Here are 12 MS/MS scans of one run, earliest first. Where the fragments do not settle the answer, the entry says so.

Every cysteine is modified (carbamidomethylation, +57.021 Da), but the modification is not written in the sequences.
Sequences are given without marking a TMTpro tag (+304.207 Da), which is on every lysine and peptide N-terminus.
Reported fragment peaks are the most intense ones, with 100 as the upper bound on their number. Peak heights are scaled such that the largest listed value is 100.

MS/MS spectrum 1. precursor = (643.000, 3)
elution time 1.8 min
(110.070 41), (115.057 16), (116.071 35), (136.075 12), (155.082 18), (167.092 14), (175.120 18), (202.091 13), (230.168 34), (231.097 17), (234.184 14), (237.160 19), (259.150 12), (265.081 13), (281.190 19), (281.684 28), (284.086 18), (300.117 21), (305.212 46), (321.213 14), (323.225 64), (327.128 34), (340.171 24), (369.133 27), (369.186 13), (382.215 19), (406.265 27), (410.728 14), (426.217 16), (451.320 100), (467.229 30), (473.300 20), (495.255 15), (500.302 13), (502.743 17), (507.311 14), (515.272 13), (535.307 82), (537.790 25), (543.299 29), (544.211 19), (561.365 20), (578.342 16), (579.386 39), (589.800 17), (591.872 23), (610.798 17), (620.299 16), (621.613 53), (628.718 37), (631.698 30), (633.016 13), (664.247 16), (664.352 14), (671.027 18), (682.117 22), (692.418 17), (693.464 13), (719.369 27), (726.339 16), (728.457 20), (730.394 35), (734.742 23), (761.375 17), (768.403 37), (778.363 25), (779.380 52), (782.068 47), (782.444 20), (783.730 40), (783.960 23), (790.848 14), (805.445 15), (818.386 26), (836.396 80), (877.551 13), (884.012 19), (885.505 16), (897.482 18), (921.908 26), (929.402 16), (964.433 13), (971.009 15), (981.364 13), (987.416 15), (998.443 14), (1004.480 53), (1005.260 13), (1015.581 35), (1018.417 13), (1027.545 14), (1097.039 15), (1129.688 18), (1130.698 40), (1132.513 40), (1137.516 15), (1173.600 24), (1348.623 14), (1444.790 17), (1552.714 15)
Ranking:
1. TEEDGPANTEQK - firm
Marked peaks:
451.320 y1+
579.386 y2+
761.375 y11++
406.265 b1+
535.307 b2+
664.352 b3+
779.380 b4+
836.396 b5+
1004.480 b7+
1348.623 b10+
281.684 y2-NH3++
537.790 y7-NH3++
818.386 b5-H2O+
507.311 a2+

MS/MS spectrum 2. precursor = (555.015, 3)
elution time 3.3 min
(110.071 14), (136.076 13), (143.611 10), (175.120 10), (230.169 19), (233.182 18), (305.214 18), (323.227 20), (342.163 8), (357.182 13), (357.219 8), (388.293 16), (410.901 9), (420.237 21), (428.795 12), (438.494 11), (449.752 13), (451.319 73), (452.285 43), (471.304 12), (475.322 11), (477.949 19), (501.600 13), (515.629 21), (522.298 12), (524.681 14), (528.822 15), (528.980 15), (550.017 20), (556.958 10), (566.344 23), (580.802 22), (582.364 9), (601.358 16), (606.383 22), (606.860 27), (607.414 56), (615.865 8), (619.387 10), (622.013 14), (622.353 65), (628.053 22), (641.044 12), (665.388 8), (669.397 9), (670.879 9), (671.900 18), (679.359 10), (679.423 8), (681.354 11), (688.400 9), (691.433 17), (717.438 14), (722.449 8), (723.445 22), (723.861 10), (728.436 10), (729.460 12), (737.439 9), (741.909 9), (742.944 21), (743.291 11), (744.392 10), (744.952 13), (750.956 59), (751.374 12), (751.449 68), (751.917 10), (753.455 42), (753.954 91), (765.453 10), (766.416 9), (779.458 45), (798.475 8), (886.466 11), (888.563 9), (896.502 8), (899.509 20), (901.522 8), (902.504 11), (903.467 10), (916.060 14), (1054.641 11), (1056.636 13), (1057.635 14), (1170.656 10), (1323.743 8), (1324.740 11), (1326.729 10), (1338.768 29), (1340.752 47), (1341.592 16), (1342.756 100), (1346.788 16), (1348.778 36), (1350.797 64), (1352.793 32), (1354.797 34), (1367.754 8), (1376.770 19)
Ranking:
1. FKGDGVK - good
Marked peaks:
451.319 y1+
607.414 y3+
722.449 y4+
779.458 y5+
606.383 y6++
452.285 b1+
471.304 b3++
1056.636 b4+
528.822 b4++
606.860 b6++
305.214 intact tag
1057.635 b4+ 13C

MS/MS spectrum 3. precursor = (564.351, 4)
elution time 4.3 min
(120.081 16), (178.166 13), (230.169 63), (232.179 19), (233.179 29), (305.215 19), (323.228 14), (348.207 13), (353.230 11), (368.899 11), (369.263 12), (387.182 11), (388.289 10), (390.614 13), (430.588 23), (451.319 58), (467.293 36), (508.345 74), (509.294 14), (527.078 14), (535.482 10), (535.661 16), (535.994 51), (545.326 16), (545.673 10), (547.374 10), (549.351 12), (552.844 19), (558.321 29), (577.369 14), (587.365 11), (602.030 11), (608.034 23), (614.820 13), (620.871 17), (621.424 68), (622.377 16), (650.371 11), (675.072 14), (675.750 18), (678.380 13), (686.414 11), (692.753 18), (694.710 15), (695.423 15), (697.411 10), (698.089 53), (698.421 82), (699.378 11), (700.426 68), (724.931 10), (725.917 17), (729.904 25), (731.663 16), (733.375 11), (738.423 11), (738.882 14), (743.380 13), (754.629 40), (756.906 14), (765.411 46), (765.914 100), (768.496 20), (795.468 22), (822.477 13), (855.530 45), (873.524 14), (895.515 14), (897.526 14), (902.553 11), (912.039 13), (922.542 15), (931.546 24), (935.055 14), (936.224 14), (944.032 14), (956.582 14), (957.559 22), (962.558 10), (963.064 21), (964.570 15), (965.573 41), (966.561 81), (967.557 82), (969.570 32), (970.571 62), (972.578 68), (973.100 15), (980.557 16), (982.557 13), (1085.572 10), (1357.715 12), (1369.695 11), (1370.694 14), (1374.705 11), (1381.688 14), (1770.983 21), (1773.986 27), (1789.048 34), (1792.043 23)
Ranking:
1. KKDDSFLGK - firm
Marked peaks:
451.319 y1+
508.345 y2+
621.424 y3+
768.496 y4+
855.530 y5+
970.571 y6+
1085.572 y7+
369.263 b1++
390.614 b2+++
700.426 b4++
467.293 b4+++
545.326 b6+++
902.553 b8++
602.030 b8+++
120.081 immonium F
305.215 intact tag

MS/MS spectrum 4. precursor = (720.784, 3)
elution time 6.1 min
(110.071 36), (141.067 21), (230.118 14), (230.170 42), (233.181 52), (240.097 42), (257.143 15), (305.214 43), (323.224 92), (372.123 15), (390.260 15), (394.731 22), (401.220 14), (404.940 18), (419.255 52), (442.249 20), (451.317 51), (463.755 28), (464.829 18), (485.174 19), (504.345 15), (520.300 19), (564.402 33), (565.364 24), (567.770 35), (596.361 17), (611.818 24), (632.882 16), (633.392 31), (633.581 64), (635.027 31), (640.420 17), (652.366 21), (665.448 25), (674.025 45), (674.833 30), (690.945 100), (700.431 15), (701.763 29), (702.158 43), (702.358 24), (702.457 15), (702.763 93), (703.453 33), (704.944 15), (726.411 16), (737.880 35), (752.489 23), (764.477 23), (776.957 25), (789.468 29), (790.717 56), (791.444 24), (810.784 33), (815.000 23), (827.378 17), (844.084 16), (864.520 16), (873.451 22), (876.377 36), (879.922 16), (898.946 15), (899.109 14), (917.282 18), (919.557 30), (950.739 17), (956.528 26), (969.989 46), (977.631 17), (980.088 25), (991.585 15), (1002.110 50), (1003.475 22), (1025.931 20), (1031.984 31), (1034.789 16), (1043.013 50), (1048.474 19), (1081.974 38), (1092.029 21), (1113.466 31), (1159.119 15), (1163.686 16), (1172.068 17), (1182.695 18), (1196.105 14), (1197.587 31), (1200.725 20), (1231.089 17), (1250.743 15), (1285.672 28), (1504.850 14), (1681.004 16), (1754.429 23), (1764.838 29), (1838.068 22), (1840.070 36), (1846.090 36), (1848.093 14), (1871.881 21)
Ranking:
1. NLTIKTESTLK - good
Marked peaks:
451.317 y1+
564.402 y2+
665.448 y3+
752.489 y4+
764.477 y8++
815.000 y9++
419.255 b1+
633.392 b3+
640.420 b6++
704.944 b7++
504.345 a2+
305.214 intact tag

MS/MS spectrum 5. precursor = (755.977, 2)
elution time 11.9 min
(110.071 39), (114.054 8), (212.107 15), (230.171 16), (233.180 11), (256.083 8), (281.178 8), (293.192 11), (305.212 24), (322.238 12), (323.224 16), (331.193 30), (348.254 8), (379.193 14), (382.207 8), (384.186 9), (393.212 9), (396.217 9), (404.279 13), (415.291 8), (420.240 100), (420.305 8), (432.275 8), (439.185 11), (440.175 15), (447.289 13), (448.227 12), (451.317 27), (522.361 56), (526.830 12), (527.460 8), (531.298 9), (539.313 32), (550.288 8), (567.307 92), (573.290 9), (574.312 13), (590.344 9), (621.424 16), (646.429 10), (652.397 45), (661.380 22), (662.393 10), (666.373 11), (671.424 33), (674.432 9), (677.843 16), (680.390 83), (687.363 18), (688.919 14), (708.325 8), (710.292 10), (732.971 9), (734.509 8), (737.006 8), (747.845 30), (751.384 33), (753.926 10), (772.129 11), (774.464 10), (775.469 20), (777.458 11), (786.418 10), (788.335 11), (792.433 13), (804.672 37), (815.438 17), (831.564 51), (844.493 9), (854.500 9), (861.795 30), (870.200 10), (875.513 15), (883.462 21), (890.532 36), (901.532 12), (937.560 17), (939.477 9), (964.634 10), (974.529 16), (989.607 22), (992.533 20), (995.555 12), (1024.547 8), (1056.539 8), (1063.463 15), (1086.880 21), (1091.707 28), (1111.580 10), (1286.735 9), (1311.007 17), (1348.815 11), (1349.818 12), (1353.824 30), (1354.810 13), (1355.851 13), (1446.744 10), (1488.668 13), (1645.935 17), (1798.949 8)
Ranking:
1. DFLPLVAK - firm
Marked peaks:
451.317 y1+
522.361 y2+
621.424 y3+
734.509 y4+
831.564 y5+
1091.707 y7+
420.240 b1+
567.307 b2+
680.390 b3+
777.458 b4+
890.532 b5+
989.607 b6+
662.393 b3-H2O+
539.313 a2+
652.397 a3+
305.212 intact tag

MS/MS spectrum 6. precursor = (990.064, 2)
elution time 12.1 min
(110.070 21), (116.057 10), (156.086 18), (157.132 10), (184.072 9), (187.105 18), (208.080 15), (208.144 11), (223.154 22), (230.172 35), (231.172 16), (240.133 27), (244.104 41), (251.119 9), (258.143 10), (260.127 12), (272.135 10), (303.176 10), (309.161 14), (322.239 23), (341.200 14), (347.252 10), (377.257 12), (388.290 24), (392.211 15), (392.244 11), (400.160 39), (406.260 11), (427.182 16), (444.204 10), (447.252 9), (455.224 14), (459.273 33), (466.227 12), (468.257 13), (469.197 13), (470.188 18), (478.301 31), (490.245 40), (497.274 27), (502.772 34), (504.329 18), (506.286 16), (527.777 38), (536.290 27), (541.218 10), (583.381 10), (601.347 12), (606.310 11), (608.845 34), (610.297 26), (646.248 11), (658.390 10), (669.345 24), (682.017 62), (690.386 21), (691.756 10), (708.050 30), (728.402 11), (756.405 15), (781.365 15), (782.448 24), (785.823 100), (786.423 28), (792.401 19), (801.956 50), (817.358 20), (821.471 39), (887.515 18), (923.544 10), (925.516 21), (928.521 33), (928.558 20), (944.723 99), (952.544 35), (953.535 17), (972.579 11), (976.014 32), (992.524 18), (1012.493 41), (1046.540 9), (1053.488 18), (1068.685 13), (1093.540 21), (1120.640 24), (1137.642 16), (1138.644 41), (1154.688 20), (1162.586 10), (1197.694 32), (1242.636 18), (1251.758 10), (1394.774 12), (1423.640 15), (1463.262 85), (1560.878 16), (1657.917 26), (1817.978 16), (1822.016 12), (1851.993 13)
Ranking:
1. NSYLGLVSLPAASVAGR - good
Marked peaks:
303.176 y3+
728.402 y8+
928.521 y10+
1197.694 y13+
1560.878 y16+
506.286 b2+
669.345 b3+
782.448 b4+
952.544 b6+
1138.644 b8+
1120.640 b8-H2O+
478.301 a2+

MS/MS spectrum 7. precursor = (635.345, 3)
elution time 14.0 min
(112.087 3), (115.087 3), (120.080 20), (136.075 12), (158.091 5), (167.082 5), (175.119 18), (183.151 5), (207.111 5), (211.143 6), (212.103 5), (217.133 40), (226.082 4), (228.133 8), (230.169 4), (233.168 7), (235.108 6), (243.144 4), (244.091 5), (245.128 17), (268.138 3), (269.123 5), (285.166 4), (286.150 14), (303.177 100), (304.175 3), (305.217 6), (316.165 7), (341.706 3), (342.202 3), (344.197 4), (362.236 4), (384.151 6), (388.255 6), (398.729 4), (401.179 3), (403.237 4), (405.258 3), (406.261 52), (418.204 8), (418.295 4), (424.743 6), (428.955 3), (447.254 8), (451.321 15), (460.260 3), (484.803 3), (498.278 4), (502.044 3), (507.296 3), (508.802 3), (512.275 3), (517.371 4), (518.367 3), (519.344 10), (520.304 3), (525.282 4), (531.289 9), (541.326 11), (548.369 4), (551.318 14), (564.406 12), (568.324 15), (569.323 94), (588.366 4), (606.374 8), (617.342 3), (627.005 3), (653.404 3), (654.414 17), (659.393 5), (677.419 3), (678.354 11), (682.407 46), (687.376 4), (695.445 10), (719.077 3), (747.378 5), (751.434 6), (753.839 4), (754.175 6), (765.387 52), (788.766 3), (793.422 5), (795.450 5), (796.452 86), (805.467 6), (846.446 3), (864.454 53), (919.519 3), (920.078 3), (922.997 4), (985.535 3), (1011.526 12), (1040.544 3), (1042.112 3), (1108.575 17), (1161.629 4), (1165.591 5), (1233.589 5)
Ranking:
1. TYINPFVSFLDQR - tentative
2. TYINPFVSFIDQR - tentative
Marked peaks, assuming the first:
175.119 y1+
303.177 y2+
418.204 y3+
531.289 y4+
678.354 y5+
765.387 y6+
864.454 y7+
1011.526 y8+
1108.575 y9+
406.261 b1+
569.323 b2+
682.407 b3+
796.452 b4+
158.091 y1-NH3+
285.166 y2-H2O+
286.150 y2-NH3+
401.179 y3-NH3+
747.378 y6-H2O+
846.446 y7-H2O+
551.318 b2-H2O+
541.326 a2+
654.414 a3+
207.111 int SF-CO
212.103 int NP
217.133 int PF-CO
228.133 int IN
235.108 int SF
244.091 int DQ
245.128 int PF
344.197 int PFV
112.087 immonium R-NH3
120.080 immonium F
136.075 immonium Y

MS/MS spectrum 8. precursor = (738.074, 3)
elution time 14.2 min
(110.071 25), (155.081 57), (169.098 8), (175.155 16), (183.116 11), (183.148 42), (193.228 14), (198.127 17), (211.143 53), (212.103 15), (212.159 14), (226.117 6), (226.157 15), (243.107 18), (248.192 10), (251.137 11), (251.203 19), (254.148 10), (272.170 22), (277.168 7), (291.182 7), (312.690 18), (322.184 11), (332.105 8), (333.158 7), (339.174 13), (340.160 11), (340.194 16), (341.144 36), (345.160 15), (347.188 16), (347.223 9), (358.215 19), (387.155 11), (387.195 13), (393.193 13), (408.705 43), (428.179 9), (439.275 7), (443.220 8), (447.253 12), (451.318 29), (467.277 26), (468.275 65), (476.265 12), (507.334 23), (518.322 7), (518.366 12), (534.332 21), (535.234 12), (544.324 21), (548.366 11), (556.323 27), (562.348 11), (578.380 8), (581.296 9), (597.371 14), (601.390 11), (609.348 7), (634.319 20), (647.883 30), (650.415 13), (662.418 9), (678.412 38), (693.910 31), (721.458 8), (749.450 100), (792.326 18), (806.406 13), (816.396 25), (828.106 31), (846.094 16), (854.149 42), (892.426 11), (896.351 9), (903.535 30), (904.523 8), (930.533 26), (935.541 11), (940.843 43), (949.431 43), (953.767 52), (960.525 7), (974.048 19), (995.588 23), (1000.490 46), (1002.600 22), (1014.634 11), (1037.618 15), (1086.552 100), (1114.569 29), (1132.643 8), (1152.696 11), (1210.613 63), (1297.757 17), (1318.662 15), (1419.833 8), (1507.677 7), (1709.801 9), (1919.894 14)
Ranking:
1. YPLAPGVPLPSPQDLMGR - good
Marked peaks:
476.265 y4+
816.396 y7+
408.705 y7++
1000.490 y9+
1210.613 y11+
468.275 b1+
678.412 b3+
749.450 b4+
903.535 b6+
1002.600 b7+
443.220 y8-H2O++
650.415 a3+
721.458 a4+
226.117 int APG
254.148 int PGV
341.144 int PQD
428.179 int SPQD

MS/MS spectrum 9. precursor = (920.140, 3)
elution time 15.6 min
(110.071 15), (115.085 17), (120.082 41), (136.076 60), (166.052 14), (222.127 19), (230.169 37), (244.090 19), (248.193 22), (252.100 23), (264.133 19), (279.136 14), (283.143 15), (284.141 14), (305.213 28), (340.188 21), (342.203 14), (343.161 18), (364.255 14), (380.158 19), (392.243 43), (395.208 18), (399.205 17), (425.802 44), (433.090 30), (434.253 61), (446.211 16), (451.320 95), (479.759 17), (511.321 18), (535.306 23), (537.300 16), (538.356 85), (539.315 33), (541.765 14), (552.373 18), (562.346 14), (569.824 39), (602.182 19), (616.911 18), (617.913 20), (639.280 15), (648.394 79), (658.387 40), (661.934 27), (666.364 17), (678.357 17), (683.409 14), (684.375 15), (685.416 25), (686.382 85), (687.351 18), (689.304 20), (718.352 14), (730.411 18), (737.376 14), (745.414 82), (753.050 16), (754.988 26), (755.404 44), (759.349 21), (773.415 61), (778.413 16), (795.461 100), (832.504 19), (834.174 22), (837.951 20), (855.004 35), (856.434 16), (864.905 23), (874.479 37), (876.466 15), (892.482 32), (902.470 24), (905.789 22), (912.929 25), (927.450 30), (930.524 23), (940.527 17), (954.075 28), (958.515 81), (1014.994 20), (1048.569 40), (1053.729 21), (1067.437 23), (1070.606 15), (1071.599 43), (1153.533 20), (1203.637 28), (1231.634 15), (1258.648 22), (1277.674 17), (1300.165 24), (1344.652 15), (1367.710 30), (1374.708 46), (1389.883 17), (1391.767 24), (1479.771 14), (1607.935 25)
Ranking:
1. ETLFYICGPPPMTDFFSK - firm
Marked peaks:
451.320 y1+
538.356 y2+
685.416 y3+
832.504 y4+
1048.569 y6+
687.351 y9++
434.253 b1+
535.306 b2+
648.394 b3+
795.461 b4+
958.515 b5+
1071.599 b6+
1231.634 b7+
1258.648 y8-H2O+
678.357 y9-H2O++
755.404 y11-H2O++
940.527 b5-H2O+
1367.710 b9-H2O+
930.524 a5+
1203.637 a7+
639.280 int PPPMTD
120.082 immonium F
136.076 immonium Y
305.213 intact tag

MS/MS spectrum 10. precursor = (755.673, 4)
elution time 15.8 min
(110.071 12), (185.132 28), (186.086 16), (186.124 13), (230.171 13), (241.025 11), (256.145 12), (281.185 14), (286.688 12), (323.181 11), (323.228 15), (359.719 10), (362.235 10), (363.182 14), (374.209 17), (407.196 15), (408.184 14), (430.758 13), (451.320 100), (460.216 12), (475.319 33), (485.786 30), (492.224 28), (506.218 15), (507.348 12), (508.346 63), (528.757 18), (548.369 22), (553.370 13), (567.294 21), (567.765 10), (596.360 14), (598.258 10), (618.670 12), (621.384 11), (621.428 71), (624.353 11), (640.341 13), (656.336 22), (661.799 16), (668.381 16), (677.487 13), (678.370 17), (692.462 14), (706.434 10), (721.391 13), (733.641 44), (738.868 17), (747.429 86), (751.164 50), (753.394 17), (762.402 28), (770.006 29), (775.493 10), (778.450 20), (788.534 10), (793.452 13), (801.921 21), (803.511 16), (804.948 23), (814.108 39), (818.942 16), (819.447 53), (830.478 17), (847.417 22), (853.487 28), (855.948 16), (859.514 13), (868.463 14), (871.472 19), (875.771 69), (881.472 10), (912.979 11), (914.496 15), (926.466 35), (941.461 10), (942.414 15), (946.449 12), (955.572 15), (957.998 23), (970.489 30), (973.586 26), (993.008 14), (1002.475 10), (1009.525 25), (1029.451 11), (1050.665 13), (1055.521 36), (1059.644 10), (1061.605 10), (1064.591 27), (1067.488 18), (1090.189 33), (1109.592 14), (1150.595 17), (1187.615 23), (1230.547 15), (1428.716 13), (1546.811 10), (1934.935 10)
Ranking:
1. EALELIPNDHSLMFSLANVLGK - good
Marked peaks:
451.320 y1+
508.346 y2+
621.428 y3+
747.429 b4+
973.586 b6+
762.402 b11++
818.942 b12++
957.998 b14++
1150.595 b18++
955.572 b6-H2O+
753.394 b11-H2O++
993.008 b15-NH3++
751.164 precursor-H2O++++
110.071 immonium H

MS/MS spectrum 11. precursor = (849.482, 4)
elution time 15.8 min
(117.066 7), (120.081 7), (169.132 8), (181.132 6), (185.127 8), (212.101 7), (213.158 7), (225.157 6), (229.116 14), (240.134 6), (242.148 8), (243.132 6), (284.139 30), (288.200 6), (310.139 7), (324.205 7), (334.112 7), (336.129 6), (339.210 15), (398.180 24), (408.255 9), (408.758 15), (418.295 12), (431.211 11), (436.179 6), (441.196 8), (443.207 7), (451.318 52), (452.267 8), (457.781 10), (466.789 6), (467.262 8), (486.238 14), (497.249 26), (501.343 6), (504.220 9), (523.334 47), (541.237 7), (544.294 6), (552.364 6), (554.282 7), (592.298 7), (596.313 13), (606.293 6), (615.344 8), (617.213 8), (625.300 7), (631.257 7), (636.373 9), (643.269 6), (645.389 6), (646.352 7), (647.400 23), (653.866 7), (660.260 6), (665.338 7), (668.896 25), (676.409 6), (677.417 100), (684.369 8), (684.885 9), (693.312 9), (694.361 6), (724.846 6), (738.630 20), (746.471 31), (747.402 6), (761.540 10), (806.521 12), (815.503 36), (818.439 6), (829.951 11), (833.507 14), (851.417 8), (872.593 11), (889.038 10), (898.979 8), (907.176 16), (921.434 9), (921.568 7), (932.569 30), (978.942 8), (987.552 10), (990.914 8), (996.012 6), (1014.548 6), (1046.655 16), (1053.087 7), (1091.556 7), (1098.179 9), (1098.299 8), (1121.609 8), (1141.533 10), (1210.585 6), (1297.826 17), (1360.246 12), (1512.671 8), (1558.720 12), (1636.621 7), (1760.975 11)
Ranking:
1. LTQVSVLQYGSITTIDVPWNVVPEK - good
Marked peaks:
451.318 y1+
677.417 y3+
339.210 y3++
418.295 b1+
647.400 b3+
746.471 b4+
833.507 b5+
932.569 b6+
815.503 b5-H2O+
398.180 int PWN
431.211 int TTID
436.179 int QYGS
497.249 int VPWN
596.313 int PWNVV

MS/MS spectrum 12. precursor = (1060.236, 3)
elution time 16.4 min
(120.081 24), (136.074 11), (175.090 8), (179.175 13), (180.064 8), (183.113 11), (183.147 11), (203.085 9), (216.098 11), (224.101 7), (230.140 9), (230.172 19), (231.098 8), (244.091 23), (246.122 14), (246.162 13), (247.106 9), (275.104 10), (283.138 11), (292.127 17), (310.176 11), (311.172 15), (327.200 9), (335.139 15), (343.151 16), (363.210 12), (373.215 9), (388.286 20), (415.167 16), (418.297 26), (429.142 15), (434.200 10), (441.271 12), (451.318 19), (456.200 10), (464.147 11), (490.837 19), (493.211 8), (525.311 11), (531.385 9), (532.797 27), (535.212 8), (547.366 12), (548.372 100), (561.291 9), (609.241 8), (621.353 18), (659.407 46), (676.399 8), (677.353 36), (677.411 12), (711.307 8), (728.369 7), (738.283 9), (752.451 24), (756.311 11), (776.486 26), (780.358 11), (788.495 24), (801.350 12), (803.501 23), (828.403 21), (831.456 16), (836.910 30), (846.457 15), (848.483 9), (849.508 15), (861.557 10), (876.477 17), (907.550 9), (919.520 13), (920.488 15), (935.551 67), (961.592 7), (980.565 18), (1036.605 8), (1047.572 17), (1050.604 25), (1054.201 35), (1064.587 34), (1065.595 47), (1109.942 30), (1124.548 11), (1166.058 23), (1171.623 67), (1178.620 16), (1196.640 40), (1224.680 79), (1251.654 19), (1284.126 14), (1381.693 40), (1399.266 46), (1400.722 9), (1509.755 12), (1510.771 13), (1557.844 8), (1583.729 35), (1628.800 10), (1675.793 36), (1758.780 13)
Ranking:
1. LEQLFEMADQYQYQVVLVEPK - firm
Marked peaks:
451.318 y1+
548.372 y2+
677.411 y3+
776.486 y4+
418.297 b1+
935.551 b5+
1064.587 b6+
1381.693 b9+
1509.755 b10+
659.407 y3-H2O+
1047.572 b6-NH3+
1178.620 b7-NH3+
907.550 a5+
327.200 int QVV
441.271 int VLVE
535.212 int DQYQ
120.081 immonium F
136.074 immonium Y
1510.771 b10+ 13C

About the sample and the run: The analysed material came from Homo sapiens. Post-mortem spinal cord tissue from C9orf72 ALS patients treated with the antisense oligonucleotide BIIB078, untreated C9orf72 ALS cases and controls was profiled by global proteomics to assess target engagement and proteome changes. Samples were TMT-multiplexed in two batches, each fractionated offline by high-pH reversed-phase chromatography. Experimental condition: run type: fraction series; material: spinal cord tissue; extract: high-pH reversed-phase peptide fraction; fraction: 25. Enzymatic digestion was performed using trypsin. Instrument = Orbitrap Astral; fragmentation = HCD.